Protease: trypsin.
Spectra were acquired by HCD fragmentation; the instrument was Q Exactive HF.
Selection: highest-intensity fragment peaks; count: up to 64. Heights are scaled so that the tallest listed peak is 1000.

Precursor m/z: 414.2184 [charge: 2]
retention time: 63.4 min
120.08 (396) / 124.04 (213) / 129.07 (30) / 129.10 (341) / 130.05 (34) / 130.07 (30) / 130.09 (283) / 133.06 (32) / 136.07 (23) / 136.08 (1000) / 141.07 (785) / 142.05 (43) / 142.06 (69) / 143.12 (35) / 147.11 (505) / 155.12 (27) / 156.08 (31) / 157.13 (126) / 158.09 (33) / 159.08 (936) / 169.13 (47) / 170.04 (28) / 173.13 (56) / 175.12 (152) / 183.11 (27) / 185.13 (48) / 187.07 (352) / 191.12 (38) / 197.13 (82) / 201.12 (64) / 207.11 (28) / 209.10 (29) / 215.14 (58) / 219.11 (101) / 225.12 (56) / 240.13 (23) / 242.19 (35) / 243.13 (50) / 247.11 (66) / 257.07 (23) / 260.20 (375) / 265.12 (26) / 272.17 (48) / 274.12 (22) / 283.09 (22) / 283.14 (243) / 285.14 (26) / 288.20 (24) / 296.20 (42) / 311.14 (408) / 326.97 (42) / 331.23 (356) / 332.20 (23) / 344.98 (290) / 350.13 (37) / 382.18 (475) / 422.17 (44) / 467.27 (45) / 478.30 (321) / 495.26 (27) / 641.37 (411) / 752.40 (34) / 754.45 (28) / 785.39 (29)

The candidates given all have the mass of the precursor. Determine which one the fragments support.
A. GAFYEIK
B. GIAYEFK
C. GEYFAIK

Choice C, GEYFAIK. Matched b and y ions stand at 3 for A, 1 for B and 7 for C.

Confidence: 95%
What each peak is: y1 (147.11) | y2 (260.20) | y3 (331.23) | y4 (478.30) | y5 (641.37) | b2 (187.07) | b3 (350.13) | y1-H2O (129.10) | y1-NH3 (130.09) | y2-H2O (242.19) | y6-H2O (752.40) | a2 (159.08) | internal AI-CO (157.13) | internal AI (185.13) | internal FA-CO (191.12) | internal FA (219.11) | internal YF-CO (283.14) | internal YF (311.14) | internal FAI (332.20) | internal YFA (382.18) | internal YFAI (495.26) | immonium F (120.08) | immonium Y (136.08)